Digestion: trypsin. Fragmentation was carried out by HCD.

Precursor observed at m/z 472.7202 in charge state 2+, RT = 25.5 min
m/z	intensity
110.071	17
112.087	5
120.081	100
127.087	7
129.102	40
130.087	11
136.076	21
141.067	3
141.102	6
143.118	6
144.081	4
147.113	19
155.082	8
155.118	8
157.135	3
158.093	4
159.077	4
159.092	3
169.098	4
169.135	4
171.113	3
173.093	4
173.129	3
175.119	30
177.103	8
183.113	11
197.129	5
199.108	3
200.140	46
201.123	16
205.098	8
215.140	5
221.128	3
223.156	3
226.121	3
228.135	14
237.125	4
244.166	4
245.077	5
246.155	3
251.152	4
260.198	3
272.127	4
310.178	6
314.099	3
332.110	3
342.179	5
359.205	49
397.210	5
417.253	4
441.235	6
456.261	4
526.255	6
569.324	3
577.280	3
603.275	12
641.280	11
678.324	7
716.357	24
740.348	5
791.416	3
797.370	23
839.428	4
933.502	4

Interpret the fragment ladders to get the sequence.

At charge 2+, a precursor m/z of 472.7202 gives a neutral mass of 943.426 Da.

The y ions, taken from the C-terminus, build up from water plus a proton (19.018):
y1 147.113: +128.095 = K
y2 310.178: +163.065 = Y
y3 397.210: +87.032 = S
y4 526.255: +129.045 = E
y5 641.280: +115.025 = D
y6 740.348: +99.068 = V
y7 797.370: +57.022 = G
The last y ion falls 147.06 short of MH+, which corresponds to F

Matched to FGVDESYK, 943.429 Da calc.

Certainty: 99%
Peak assignments:
mz,ion
120.081,immonium F
129.102,y1-18
130.087,y1-17
136.076,immonium Y
147.113,y1
177.103,a2
205.098,b2
272.127,GVD internal
310.178,y2
314.099,DES-18 internal
332.110,DES internal
397.210,y3
526.255,y4
641.280,y5
740.348,y6
797.370,y7